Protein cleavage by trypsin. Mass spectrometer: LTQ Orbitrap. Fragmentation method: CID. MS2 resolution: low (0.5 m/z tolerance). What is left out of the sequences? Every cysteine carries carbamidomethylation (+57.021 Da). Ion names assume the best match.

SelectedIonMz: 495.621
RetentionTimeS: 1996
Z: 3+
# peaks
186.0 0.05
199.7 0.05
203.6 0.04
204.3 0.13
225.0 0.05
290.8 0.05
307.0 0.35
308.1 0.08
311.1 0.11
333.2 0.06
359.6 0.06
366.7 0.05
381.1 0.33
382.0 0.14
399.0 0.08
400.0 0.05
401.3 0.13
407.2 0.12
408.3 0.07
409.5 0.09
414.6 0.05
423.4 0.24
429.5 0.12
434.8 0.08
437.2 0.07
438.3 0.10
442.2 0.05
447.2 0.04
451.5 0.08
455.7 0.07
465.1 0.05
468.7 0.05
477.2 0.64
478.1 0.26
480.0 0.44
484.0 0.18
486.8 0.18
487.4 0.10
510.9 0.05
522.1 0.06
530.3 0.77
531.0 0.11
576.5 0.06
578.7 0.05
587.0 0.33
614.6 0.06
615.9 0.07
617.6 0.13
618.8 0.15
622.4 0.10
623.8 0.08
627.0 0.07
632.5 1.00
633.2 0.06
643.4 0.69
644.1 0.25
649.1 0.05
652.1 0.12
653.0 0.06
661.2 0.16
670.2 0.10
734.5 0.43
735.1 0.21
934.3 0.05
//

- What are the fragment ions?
  204.3 y2 +GK, 333.2 y3 +E, 447.2 y4 +N, 366.7 y6++ +RE, 423.4 y7++ +L, 480.0 y8++ +L, 530.3 y9++ +T, 587.0 y10++ +L, 643.4 y11++ +L, 429.5 y11+++, 622.4 b6-H2O, 632.5 b11-H2O++, 670.2 b12++ or y12-H2O++

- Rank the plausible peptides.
  1) QALLTLLRENEGK (confidence 99%)

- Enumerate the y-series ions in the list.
  y2, y3, y4, y6, y7, y8, y9, y10 and y11.

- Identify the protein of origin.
  Probable eukaryotic initiation factor 4A (Tb10.61.2130, Q388E8), residues 401 to 413.

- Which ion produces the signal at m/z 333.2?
  The peak at m/z 333.2 is assigned to y3, which represents the last 3 residues (EGK), charge 1+.

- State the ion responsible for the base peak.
  m/z 632.5 represents b11-H2O++, namely the first 11 residues (QALLTLLRENE), charge 2+ after loss of water.